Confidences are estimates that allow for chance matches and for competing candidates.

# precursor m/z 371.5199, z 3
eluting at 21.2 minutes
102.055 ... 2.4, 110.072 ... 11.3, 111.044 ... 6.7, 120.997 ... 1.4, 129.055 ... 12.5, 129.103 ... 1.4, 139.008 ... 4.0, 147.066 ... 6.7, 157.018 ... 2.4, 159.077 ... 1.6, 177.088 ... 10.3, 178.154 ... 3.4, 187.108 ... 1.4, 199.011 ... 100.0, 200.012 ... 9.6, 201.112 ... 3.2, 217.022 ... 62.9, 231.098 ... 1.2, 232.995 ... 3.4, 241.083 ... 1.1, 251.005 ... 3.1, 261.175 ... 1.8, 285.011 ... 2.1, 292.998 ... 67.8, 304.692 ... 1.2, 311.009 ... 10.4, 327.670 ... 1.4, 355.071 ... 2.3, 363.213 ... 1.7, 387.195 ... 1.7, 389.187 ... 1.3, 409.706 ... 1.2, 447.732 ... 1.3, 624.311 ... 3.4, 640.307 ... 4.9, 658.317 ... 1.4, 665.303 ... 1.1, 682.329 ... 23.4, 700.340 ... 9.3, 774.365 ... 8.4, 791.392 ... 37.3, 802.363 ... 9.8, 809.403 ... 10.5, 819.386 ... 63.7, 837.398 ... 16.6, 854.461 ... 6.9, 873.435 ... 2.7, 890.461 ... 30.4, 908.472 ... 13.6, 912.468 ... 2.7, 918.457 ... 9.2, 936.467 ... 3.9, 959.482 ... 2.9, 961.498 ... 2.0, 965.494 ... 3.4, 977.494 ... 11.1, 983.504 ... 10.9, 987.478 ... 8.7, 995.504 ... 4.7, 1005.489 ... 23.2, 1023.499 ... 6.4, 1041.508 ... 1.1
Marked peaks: 102.055 [a1] | 110.072 [imm H] | 159.077 [y2-H2O] | 177.088 [y2] | 231.098 [a2] | 241.083 [b2-H2O] | 363.213 [y6²⁺] | 682.329 [b5-H2O] | 700.340 [b5] | 809.403 [a6] | 819.386 [b6-H2O] | 837.398 [b6] | 854.461 [y7] | 908.472 [a7] | 918.457 [b7-H2O] | 936.467 [b7] | 965.494 [y8-H2O] | 983.504 [y8] | 995.504 [a8] | 1005.489 [b8-H2O] | 1023.499 [b8]
Assignment: EEERRHVSA
Conf.: 99%
Mods: none
Molecular formula: C44H73N17O17
Mass error: +0.8 ppm
Share of listed intensity explained: 35%
Backbone bonds with an ion: 7 of 8
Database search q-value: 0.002
Protein: Catenin delta-1 (CTNND1, O60716)
Location: 31-39
Measured neutral mass: 1111.538 Da

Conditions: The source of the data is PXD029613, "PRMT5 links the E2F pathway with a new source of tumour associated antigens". The specimen is from Homo sapiens. Sample details: strain: HCT116; material: colon cancer cells. Prep note: protease digestion skipped. Measured on Orbitrap Fusion Lumos.